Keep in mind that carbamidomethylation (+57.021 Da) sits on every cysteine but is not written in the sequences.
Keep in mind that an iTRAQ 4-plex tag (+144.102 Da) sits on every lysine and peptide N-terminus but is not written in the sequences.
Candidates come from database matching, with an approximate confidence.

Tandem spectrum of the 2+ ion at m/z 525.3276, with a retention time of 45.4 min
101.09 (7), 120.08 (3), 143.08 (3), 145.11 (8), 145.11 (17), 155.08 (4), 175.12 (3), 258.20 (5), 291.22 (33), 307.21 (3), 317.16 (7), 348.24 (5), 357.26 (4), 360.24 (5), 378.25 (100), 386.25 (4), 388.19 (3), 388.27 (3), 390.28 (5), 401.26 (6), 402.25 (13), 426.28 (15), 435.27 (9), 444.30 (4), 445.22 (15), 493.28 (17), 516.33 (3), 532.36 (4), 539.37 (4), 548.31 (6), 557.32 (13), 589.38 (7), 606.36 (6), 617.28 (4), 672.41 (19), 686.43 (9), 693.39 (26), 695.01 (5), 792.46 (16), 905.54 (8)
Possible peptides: {"LVSIDSK": "almost certain, 99%"}
Mods: only the fixed ones; Formula: C41[13C]6H84N10[15N]2O14; Monoisotopic mass: 1048.6372 Da; Error: +3.3 ppm; Bond coverage: 6 of 6; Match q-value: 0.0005; Measured neutral mass: 1048.641 Da; Order taken from the database: none
Ions assigned: 258.20 b1; 291.22 y1; 357.26 b2; 360.24 y2-H2O; 378.25 y2; 426.28 b3-H2O; 444.30 b3; 493.28 y3; 516.33 precursor-H2O++; 539.37 b4-H2O; 606.36 y4; 672.41 b5; 693.39 y5; 792.46 y6

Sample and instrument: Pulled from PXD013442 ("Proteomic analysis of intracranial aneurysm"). Sample source (organism): Homo sapiens. Proteolysis: trypsin. Acquired on LTQ Orbitrap with HCD.